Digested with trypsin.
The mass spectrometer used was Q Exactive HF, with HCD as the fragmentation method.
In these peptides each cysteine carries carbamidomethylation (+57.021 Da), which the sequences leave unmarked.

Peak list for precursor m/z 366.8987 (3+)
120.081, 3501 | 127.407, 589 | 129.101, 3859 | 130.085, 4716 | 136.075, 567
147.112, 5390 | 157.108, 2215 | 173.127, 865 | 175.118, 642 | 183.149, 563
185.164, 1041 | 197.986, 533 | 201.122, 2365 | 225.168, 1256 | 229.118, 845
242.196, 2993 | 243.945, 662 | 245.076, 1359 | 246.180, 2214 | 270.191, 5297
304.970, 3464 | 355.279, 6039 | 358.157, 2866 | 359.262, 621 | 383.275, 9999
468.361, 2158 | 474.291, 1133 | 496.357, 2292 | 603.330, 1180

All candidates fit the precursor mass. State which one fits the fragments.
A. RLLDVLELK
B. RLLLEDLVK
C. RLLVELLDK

B

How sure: 99%
Explained peaks:
m/z 147.11: y1
m/z 246.18: y2
m/z 359.26: y3
m/z 474.29: y4
m/z 603.33: y5
m/z 270.19: b2
m/z 383.28: b3
m/z 496.36: b4
m/z 129.10: y1-H2O
m/z 130.09: y1-NH3
m/z 242.20: a2
m/z 355.28: a3
m/z 468.36: a4
m/z 201.12: internal-DL-CO
m/z 229.12: internal-DL
m/z 245.08: internal-ED
m/z 358.16: internal-LED